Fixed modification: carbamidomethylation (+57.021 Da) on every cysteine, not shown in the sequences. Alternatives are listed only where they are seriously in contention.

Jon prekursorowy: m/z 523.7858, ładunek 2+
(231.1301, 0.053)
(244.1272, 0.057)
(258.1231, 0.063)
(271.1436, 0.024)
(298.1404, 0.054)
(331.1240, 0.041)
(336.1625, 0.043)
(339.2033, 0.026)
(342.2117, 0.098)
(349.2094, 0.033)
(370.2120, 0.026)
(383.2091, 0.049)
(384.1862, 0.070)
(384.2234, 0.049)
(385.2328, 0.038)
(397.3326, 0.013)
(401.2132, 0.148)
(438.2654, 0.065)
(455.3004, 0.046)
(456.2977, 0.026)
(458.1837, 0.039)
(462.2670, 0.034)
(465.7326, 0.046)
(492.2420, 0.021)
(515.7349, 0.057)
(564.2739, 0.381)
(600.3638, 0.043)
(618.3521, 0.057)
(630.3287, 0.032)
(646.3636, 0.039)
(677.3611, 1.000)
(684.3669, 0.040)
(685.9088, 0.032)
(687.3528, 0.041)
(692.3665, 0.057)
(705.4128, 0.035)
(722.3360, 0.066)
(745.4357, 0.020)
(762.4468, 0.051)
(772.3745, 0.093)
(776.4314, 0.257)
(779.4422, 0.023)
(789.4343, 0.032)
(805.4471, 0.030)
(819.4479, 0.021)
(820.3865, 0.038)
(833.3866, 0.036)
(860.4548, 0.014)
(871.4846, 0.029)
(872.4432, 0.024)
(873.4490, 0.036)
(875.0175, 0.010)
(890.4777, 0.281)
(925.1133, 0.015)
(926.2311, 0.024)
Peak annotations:
- y3 +PER, 401.2132
- y4 +Y, 564.2739
- y5 +L, 677.3611
- y6 +V, 776.4314
- y7 +N, 890.4777
- b3 +GVN, 271.1436
- b4 +V, 370.2120
- b6 +LY, 646.3636
- b8 +PE, 872.4432
- y3-H2O, 383.2091
- y3-NH3, 384.1862
- y7-NH3, 873.4490
- a4, 342.2117
Peptide matches:
#1 GVNVLYPER | 99%
PTMs: none
Theoretical neutral mass: 1045.5556 Da
Precursor mass error: +1.3 ppm
Share of listed intensity explained: 60%
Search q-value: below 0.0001
Protein: 3-isopropylmalate dehydratase large subunit (leuC, A5FKC6)
Species: Flavobacterium johnsoniae
Neutral mass: 1045.557 Da
Stretches of unproven order: G1-V2, P7-E8

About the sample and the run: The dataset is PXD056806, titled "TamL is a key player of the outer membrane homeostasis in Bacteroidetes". Species sampled: Flavobacterium johnsoniae. Conditions of this sample: medium: CYE medium. The peptides come from proteins digested with trypsin. Instrument: timsTOF Pro.